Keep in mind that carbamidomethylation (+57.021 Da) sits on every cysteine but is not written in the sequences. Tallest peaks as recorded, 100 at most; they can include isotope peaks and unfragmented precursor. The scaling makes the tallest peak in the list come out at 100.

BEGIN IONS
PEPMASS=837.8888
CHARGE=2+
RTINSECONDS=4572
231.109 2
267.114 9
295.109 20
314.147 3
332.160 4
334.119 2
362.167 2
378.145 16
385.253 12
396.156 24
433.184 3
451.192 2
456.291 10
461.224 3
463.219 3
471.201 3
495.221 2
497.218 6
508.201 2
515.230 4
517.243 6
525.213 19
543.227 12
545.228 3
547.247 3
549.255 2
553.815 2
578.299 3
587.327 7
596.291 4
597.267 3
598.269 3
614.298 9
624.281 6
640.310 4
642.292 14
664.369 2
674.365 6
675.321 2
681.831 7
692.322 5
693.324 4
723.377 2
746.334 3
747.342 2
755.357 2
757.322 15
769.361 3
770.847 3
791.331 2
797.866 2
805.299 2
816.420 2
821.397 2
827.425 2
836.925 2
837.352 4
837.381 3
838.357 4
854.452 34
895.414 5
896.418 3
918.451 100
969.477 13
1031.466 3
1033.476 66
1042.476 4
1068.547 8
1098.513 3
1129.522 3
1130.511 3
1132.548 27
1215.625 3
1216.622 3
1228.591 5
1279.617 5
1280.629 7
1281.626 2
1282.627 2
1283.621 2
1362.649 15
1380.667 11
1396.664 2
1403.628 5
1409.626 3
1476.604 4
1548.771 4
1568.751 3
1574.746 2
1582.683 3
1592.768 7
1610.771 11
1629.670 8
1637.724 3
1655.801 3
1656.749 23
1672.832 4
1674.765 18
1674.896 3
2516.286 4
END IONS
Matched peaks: 267.114 -> a2, 295.109 -> b2, 332.160 -> b3-CH4SO, 362.167 -> int FVD, 378.145 -> b3-H2O, 385.253 -> y3, 396.156 -> b3, 456.291 -> y4, 463.219 -> int TFVD, 515.230 -> a4, 517.243 -> y9²⁺, 525.213 -> b4-H2O, 543.227 -> b4, 578.299 -> b5-CH4SO, 587.327 -> y5, 614.298 -> a5, 624.281 -> b5-H2O, 640.310 -> y11²⁺, 642.292 -> b5, 674.365 -> y6, 681.831 -> y12-H2O²⁺, 693.324 -> b6-CH4SO, 755.357 -> y13-H2O²⁺, 757.322 -> b6, 821.397 -> y7, 854.452 -> y8-CH4SO, 918.451 -> y8, 969.477 -> y9-CH4SO, 1033.476 -> y9, 1068.547 -> y10-CH4SO, 1132.548 -> y10, 1279.617 -> y11, 1280.629 -> y11 iso1, 1281.626 -> y11 iso2, 1282.627 -> y11 iso3, 1362.649 -> y12-H2O, 1380.667 -> y12, 1674.765 -> precursor
Shortlist: {"M[Oxidation]FTFVDPM[Oxidation]SMAPLR": "high, 99%"}
Calculated monoisotopic mass: 1673.7616 Da
Error: +0.9 ppm
Backbone bonds with an ion: 10 of 13
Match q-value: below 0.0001
Order not shown by the fragments: M1-F2, P12-R14

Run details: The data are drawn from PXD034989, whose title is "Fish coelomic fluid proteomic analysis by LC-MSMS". Protease: trypsin. The peptides were measured on timsTOF Pro.